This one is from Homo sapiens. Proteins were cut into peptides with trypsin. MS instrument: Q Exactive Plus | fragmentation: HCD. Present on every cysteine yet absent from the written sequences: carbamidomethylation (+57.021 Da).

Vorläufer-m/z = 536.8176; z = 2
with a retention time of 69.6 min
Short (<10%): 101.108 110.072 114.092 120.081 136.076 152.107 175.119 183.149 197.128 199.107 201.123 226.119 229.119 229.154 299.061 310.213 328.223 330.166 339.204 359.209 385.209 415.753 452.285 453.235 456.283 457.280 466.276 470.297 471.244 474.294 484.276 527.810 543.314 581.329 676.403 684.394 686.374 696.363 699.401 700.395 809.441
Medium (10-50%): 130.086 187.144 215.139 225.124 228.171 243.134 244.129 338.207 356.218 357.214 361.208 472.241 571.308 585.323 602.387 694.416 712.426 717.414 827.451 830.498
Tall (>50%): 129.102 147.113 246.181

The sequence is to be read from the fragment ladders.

The 2+ precursor at m/z 536.8176 corresponds to a neutral mass of 1071.621 Da.

y-ion ladder, read starting at the C-terminus, from H2O plus a proton (19.018):
y1 147.113: +128.095 = K
y2 246.181: +99.068 = V
y3 361.208: +115.027 = D
y4 474.294: +113.086 = L/I
y5 602.387: +128.093 = K
y6 717.414: +115.027 = D
y7 830.498: +113.084 = L/I
MH+ - last y ion: 242.13 = perhaps E + L/I, or K + N (order unknown)

The b series goes from the N-terminus, and its starting value is a proton (1.007):
b2 243.134: +242.127 = perhaps E + L/I, or K + N (order unknown)
b3 356.218: +113.084 = L/I
b4 471.244: +115.026 = D
b6 712.426: +241.182 = perhaps K + L/I (order unknown)
b7 827.451: +115.025 = D
Going from the last b ion to the whole peptide (MH+ minus water): 227.17 = perhaps K + V (order unknown)

Sequence with mass gaps: (242.127 Da)LDKLDVK. L is written for L/I.

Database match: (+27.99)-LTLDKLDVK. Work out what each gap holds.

The gap of 242.127 is (+27.99)-LT, calculated 242.127.
The peptide's calculated mass is 1071.618 Da.

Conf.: strong
Fragment matches: {"101.108": "imm K", "114.092": "a1", "129.102": "y1-H2O", "130.086": "y1-NH3", "147.113": "y1", "201.123": "internal-LD-CO", "215.139": "a2", "225.124": "b2-H2O", "228.171": "y2-H2O", "229.119": "internal-LD", "229.154": "y2-NH3", "243.134": "b2", "244.129": "internal-DK", "246.181": "y2", "328.223": "a3", "330.166": "internal-TLD", "338.207": "b3-H2O", "356.218": "b3", "357.214": "internal-LDK", "359.209": "y6++", "361.208": "y3", "415.753": "y7++", "453.235": "b4-H2O", "456.283": "y4-H2O", "466.276": "y8++", "470.297": "internal-LDKL", "471.244": "b4", "472.241": "internal-DKLD", "474.294": "y4", "527.810": "p-H2O++", "581.329": "b5-H2O", "602.387": "y5", "694.416": "b6-H2O", "699.401": "y6-H2O", "700.395": "y6-NH3", "712.426": "b6", "717.414": "y6", "809.441": "b7-H2O", "827.451": "b7", "830.498": "y7"}